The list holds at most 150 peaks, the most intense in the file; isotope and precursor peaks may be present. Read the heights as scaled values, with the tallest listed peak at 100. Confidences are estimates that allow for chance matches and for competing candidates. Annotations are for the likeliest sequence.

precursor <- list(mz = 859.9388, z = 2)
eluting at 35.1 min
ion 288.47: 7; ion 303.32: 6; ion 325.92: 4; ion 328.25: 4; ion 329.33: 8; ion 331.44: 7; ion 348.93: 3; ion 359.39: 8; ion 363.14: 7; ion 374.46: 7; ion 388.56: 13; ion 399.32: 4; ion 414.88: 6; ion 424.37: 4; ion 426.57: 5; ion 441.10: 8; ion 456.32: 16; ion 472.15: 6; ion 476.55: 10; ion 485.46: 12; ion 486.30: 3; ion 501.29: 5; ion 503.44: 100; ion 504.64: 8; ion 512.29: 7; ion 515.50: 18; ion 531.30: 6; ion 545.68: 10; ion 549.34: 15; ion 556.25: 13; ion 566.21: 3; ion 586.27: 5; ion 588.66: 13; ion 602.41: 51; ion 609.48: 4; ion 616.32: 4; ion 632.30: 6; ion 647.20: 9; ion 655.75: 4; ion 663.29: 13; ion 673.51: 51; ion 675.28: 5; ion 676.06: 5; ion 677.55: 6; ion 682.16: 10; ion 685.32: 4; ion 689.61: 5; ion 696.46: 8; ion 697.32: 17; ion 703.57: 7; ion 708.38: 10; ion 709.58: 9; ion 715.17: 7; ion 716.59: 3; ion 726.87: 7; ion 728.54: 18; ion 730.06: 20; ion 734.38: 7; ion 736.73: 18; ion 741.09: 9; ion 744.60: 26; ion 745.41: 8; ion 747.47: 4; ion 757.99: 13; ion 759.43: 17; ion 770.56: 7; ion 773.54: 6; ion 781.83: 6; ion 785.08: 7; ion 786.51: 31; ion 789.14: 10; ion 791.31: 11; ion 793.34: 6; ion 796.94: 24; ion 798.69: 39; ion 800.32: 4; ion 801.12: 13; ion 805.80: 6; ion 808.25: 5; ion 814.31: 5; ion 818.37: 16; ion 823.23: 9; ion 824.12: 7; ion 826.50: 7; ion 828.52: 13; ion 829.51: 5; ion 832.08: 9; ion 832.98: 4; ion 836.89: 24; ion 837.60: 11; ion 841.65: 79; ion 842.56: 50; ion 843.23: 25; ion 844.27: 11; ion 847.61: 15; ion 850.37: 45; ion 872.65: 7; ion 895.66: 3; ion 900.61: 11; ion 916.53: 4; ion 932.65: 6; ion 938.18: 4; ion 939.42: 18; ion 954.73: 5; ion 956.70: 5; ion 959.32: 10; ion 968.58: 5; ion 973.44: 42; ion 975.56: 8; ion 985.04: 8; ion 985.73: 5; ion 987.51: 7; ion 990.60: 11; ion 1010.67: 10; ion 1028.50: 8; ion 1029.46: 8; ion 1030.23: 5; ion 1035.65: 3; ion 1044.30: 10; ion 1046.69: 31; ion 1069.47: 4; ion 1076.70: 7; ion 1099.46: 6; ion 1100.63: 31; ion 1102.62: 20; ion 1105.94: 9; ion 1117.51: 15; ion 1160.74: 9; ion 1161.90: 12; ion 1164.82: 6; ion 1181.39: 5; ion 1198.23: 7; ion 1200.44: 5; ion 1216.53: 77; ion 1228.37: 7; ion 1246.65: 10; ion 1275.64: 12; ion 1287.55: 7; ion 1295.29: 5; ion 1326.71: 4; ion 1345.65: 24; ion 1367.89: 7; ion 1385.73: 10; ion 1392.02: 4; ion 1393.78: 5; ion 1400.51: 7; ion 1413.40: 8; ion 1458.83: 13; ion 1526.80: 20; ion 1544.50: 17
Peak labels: y2 +QR = 303.32, y3 +A = 374.46, y4 +E = 503.44, y5 +V = 602.41, y6 +A = 673.51, y7 +I = 786.51, y9 +QA = 985.73, y10 +D = 1100.63, y13 +TEQ = 1458.83, y13²⁺ = 730.06, b6 = 734.38, b9 +QAI = 1046.69, b10 +A = 1117.51, b11 +V = 1216.53, b12 +E = 1345.65, y9-NH3 = 968.58, b8-NH3 = 916.53, b9-H2O = 1028.50, b14-H2O = 1526.80
Best hit: IFTEQDQAIAVEAQR
Confidence: 99%
Could also be: none
Monoisotopic mass: 1717.8635 Da
Intensity explained: 27%
Cleavages seen: 9 of 14
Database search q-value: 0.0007
Observed mass: 1717.863 Da
Order not shown by the fragments: I1-F2, T3-Q5, Q7-A8, Q14-R15

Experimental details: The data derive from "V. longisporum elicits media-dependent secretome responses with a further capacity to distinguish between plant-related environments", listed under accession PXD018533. Species of origin: Verticillium longisporum. Sample details: strain: Vl43; material: culture supernatant (exoproteome); medium: simulated xylem medium; time: 4 days in test medium after 4 days pre-culture. Protease: trypsin. How were the spectra acquired? On LTQ Orbitrap Velos, using CID. Fragment m/z values are accurate only to about 0.5.